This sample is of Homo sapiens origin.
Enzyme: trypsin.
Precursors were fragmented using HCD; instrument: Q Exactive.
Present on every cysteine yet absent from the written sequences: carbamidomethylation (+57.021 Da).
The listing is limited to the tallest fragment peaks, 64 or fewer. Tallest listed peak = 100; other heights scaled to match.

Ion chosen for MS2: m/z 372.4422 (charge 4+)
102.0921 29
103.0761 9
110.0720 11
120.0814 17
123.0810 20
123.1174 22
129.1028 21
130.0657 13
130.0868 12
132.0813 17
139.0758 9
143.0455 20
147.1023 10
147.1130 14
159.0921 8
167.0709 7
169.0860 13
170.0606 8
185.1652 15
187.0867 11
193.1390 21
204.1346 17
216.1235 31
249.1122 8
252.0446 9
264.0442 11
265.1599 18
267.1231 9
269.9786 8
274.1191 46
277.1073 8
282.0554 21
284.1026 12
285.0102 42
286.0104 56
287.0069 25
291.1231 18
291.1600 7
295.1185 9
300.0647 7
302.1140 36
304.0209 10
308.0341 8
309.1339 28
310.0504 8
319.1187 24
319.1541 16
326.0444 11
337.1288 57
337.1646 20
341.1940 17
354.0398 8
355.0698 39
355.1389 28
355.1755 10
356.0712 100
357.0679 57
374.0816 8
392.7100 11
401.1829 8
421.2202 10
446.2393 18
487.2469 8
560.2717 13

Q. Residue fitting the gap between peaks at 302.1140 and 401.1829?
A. gap=99.0689; residue=valine (V); residue mass=99.0684

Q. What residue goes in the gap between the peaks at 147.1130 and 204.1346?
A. The residue mass of glycine (G) is 57.0215, which matches the gap of 57.0216.

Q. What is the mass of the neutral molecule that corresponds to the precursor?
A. Multiplying (m/z − 1.00728) by 4 gives a neutral mass of 1485.740 Da.

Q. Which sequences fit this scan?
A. DWVLNEFK(gg)HGK (99%)

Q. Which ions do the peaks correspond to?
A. 110.0720: immonium H | 120.0814: immonium F | 129.1028: y1-H2O | 130.0868: y1-NH3 | 147.1130: y1 | 159.0921: immonium W | 204.1346: y2 | 274.1191: a2 | 284.1026: b2-H2O | 302.1140: b2 | 341.1940: y3 | 401.1829: b3 | 421.2202: y6-H2O^2 | 487.2469: y7^2

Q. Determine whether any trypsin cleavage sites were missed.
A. No site was missed.

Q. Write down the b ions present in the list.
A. b2 and b3.